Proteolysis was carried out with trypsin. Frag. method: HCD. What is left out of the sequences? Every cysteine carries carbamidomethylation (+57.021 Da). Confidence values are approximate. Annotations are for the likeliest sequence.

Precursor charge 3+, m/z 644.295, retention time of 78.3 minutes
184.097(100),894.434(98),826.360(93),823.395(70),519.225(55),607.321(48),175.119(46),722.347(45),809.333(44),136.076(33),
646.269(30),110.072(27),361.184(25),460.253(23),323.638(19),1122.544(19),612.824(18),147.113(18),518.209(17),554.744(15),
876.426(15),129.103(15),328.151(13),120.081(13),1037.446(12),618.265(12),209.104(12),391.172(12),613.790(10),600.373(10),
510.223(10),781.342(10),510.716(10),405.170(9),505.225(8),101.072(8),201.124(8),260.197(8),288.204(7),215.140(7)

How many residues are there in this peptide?
The peptide has 16 residues.

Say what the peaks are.
y8+ 894.434
y7+ 823.395
b8++ 519.225
y5+ 607.321
y1+ 175.119
y6+ 722.347
b7+ 809.333
Y immonium 136.076
b6+ 646.269
H immonium 110.072
y3+ 361.184
y4+ 460.253
b6++ 323.638
y9+ 1122.544
b5+ 518.209
b9++ 554.744
y8-H2O+ 876.426
b3-H2O+ 328.151
F immonium 120.081
b8+ 1037.446
b2+ 209.104
b8-H2O++ 510.223
a7+ 781.342
b8-NH3++ 510.716
b7++ 405.170
Q immonium 101.072

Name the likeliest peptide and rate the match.
  HAHGDQYK[+100.0160]ATDFVADR 90%

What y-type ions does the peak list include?
y1, y3, y4, y5, y6, y7, y8 and y9.

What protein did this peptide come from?
Isocitrate dehydrogenase [NADP], mitochondrial (IDH2, P48735), residues 173 to 188.

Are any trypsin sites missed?
No.